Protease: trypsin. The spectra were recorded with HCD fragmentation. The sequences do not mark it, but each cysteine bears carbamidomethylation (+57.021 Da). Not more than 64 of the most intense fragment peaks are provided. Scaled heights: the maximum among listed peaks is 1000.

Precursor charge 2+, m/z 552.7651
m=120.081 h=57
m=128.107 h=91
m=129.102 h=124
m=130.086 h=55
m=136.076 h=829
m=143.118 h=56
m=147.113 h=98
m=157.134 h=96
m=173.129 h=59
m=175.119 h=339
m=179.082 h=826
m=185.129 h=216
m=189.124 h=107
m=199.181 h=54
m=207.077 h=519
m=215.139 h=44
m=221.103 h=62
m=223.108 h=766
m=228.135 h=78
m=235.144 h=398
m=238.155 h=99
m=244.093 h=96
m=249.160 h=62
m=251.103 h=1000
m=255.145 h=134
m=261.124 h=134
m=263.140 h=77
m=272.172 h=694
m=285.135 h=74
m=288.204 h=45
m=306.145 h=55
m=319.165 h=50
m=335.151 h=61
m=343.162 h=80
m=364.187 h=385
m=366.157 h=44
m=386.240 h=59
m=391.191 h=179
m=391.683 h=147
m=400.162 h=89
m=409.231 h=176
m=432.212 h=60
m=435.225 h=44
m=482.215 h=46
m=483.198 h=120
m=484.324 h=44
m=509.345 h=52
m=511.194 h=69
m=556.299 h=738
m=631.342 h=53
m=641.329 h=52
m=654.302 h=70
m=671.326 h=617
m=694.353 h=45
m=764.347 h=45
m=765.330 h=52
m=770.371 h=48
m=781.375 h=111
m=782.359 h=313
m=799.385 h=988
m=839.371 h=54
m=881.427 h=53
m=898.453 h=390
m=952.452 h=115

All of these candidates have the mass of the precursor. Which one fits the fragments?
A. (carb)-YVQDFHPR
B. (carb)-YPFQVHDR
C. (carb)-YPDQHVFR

(carb)-YVQDFHPR, candidate A. Matched b and y ions: 9 for A, 3 for B and 3 for C.

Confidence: 99%
Assigned peaks:
- 120.081: imm(F)
- 136.076: imm(Y)
- 175.119: y1
- 179.082: a1
- 207.077: b1
- 228.135: int VQ
- 244.093: int QD
- 255.145: y2-NH3
- 272.172: y2
- 285.135: int FH
- 306.145: b2
- 343.162: int VQD
- 391.191: y6-H2O^2
- 391.683: y6-NH3^2
- 400.162: int DFH
- 409.231: y3
- 556.299: y4
- 654.302: y5-NH3
- 671.326: y5
- 781.375: y6-H2O
- 782.359: y6-NH3
- 799.385: y6
- 881.427: y7-NH3
- 898.453: y7